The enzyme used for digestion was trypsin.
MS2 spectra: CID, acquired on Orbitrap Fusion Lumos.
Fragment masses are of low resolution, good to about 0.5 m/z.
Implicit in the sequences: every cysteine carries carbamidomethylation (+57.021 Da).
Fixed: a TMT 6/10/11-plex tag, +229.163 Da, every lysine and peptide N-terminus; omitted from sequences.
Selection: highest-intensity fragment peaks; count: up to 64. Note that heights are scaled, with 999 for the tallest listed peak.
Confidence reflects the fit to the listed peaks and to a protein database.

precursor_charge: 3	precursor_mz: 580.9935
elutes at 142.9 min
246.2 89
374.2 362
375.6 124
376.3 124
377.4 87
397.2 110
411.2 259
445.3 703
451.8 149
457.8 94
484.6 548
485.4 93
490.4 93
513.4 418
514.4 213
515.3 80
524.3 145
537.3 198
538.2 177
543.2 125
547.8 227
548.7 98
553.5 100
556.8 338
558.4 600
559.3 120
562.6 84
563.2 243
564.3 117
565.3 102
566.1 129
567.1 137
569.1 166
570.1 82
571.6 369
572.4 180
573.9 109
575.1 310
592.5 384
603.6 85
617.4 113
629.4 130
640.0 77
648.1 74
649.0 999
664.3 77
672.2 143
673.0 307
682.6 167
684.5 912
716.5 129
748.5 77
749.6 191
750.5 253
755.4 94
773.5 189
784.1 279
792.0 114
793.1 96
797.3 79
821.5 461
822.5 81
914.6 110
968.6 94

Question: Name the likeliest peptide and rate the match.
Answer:
1. M[+15.9949]ILFAFGSALAQAR, probability 0.99

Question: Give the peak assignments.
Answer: y2 at 246.2; y3 at 374.2; y4 at 445.3; b2 at 490.4; b7^2 at 513.4; b8-H2O^2 at 547.8; b8^2 at 556.8; y5 at 558.4; y5 13C at 559.3; precursor-H2O^3 at 575.1; b9^2 at 592.5; y6 at 629.4; b10-H2O^2 at 640.0; b10^2 at 649.0; b11^2 at 684.5; y7 at 716.5; b12^2 at 748.5; b4 at 750.5; y8 at 773.5; b13^2 at 784.1; b5 at 821.5; b5 13C at 822.5; b6 at 968.6

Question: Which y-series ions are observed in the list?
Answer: y2, y3, y4, y5, y6, y7 and y8.

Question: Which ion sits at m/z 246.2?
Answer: The ion at m/z 246.2 is y2, corresponding to the last 2 residues (AR), charge 1+.

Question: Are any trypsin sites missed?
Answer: No missed sites.

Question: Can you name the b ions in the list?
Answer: b2, b4, b5, b6, b7, b8, b9, b10, b11, b12 and b13.